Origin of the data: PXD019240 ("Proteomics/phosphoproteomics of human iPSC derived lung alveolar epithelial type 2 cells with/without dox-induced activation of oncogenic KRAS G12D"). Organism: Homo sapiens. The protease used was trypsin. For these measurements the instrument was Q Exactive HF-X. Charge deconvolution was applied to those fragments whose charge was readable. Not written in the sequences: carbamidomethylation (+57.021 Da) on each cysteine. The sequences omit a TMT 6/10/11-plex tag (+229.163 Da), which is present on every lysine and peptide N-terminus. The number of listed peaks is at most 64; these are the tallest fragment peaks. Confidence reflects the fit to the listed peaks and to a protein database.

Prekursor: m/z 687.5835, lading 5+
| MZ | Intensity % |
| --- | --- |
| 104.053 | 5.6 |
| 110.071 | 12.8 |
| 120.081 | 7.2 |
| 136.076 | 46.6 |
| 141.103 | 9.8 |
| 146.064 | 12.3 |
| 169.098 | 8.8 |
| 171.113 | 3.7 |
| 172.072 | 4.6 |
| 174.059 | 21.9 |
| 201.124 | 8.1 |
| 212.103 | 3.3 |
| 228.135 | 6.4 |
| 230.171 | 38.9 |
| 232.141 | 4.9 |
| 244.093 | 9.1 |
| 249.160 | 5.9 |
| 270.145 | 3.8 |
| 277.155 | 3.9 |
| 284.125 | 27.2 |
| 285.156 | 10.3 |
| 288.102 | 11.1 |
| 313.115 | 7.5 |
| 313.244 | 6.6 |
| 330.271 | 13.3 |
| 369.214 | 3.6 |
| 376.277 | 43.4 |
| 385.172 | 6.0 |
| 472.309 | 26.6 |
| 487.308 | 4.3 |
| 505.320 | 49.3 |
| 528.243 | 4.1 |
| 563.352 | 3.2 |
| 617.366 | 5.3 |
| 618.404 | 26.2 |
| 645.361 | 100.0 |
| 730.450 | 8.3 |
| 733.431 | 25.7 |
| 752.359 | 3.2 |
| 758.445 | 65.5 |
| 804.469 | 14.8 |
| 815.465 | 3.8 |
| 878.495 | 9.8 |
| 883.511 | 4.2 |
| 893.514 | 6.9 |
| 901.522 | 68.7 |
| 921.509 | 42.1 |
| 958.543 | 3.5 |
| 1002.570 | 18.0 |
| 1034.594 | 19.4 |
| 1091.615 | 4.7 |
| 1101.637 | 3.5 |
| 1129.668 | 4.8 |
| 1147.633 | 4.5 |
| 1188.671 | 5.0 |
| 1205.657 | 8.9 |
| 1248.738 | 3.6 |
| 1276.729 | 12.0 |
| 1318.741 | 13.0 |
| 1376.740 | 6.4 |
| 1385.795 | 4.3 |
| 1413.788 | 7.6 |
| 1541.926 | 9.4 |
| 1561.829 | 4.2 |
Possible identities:
#1 VPHSLDLSSPNMANTVNAALKPLETLSR (60%)
#2 none of these (40%)
Neutral mass: 3432.881 Da
Marked peaks: 230.171 is cleaved tag, 110.071 is immonium H, 878.495 is b6, 1541.926 is y12, 1376.740 is b11, 104.053 is immonium M, 1147.633 is b9-H2O, 815.465 is y7, 563.352 is b3